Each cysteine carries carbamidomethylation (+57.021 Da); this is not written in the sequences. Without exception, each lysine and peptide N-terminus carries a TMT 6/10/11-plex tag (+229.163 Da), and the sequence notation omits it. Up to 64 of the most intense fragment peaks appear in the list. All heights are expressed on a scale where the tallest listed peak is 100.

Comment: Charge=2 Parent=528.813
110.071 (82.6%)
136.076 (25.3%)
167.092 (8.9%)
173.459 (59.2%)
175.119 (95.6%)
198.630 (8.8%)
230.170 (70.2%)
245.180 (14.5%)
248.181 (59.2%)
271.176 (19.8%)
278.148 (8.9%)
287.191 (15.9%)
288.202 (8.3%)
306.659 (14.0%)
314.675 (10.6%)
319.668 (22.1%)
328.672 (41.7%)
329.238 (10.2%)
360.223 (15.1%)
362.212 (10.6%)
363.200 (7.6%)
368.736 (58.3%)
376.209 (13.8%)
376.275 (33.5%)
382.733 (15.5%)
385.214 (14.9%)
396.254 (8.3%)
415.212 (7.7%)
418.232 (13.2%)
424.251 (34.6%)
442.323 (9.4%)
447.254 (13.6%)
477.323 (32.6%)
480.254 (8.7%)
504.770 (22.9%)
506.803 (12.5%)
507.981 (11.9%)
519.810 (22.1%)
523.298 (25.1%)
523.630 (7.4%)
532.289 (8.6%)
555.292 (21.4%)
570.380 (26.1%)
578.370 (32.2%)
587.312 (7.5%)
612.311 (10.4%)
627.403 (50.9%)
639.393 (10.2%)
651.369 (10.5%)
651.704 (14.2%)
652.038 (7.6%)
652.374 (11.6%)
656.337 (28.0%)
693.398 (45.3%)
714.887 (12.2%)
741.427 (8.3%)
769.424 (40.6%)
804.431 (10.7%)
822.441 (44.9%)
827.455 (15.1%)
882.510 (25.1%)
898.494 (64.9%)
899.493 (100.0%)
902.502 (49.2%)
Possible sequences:
1. GMHTIIR: 95%
Share of listed intensity explained: 34%; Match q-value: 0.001; Source protein: Uridine-cytidine kinase-like 1 (UCKL1, Q9NWZ5); Residues: 335-341; Organism: Homo sapiens; Measured neutral mass: 1055.611 Da
Fragment matches: 110.071 = immonium H, 175.119 = y1, 230.170 = whole tag, 271.176 = y2-NH3, 287.191 = b1, 288.202 = y2, 319.668 = b4-H2O^2, 328.672 = b4^2, 376.209 = b5-H2O^2, 385.214 = b5^2, 418.232 = b2, 519.810 = precursor-H2O^2, 555.292 = b3, 639.393 = y5, 656.337 = b4, 741.427 = a5, 769.424 = b5, 882.510 = b6
Likely also present: VLQGHEDTTK (3+, m/z 529.30): 376.275 = y1, 442.323 = b2, 477.323 = y2, 570.380 = b3, 578.370 = y3, 627.403 = b4, 693.398 = y4, 822.441 = y5

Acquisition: Organism(s): Homo sapiens. Conditions of this sample: material: sperm from semen; clinical group: normal. Protein digestion was performed with trypsin. Instrument: Orbitrap Fusion (fragmentation by HCD).